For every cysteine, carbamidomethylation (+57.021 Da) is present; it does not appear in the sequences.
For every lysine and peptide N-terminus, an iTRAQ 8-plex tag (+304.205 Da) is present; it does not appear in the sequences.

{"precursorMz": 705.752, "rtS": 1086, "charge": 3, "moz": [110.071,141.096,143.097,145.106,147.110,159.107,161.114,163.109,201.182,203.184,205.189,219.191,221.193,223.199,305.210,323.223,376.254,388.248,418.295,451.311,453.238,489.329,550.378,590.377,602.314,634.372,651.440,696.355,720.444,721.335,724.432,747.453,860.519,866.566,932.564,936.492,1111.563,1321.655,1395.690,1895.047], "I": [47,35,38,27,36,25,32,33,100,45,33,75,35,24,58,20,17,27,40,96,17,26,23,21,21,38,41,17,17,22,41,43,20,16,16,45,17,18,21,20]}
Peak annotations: 451.311 -> y1, 724.432 -> y3, 936.492 -> y5, 634.372 -> b3, 747.453 -> b4, 590.377 -> b5^2, 305.210 -> whole tag
Peptide matches:
1. TVELKPDWSK [near certain, 98%]
Modifications: only the fixed ones; Explained intensity: 25%; Backbone bonds with an ion: 5 of 9; Precursor neutral mass: 2114.234 Da; Residues the ladder does not order: T1-E3, P6-D7, W8-S9

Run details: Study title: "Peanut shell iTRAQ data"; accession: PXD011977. Organism: Arachis hypogaea. Experimental condition: run type: fraction series; material: shell; extract: high-pH reversed-phase peptide fraction; itraq channels: mixed treatment conditions. The proteins underwent trypsin digestion. Instrument for these spectra: TripleTOF 5600.